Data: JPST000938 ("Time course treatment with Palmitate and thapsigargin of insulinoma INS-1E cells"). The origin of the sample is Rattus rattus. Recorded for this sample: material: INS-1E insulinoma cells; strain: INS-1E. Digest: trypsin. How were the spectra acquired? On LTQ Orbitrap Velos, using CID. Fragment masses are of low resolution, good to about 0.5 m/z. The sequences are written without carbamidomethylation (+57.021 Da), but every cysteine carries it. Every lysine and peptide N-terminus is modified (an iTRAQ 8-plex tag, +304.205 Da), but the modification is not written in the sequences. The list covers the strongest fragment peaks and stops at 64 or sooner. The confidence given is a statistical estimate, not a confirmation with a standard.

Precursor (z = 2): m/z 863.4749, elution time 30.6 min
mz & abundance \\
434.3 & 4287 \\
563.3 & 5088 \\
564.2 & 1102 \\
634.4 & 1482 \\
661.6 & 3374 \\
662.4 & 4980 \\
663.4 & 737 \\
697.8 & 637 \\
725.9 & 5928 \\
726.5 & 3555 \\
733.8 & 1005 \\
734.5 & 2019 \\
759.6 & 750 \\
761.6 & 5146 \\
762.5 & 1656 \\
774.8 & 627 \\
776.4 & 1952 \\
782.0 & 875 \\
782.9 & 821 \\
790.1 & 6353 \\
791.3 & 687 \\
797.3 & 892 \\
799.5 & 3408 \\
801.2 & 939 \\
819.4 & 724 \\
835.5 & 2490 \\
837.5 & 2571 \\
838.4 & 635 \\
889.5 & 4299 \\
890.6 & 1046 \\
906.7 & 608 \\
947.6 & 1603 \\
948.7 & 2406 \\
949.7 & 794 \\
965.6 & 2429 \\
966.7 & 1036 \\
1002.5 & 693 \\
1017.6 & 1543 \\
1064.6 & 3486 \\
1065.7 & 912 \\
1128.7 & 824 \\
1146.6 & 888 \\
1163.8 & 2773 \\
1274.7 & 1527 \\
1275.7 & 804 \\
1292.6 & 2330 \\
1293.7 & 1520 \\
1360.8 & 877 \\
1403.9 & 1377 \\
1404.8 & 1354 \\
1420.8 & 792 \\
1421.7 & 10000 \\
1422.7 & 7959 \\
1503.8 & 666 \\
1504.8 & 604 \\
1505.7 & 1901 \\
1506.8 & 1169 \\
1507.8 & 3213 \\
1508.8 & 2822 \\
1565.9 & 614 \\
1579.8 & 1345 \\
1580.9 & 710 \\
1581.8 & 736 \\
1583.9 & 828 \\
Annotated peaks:
y4	837.5
y5	965.6
y6	1064.6
y7	1163.8
y8	1292.6
b1	434.3
b2	563.3
b3	662.4
b4	761.6
b5	889.5
b6++	661.6
b8++	790.1
y4-H2O	819.4
y5-H2O	947.6
y7-NH3	1146.6
y8-H2O	1274.7
a3	634.4
b2 M+1	564.2
b3 M+1	663.4
b4 M+1	762.5
y4 M+1	838.4
b5 M+1	890.6
y5 M+1	966.7
y6 M+1	1065.7
y8 M+1	1293.7
Candidates: {"EEVVQKEQE": "99%"}
Formula: C60[13C]14H124N18[15N]2O26; Calculated monoisotopic mass: 1724.9406 Da; Mass error: -3.1 ppm; Explained intensity: 47%; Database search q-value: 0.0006; Measured neutral mass: 1724.935 Da; Order taken from the database: E7-Q8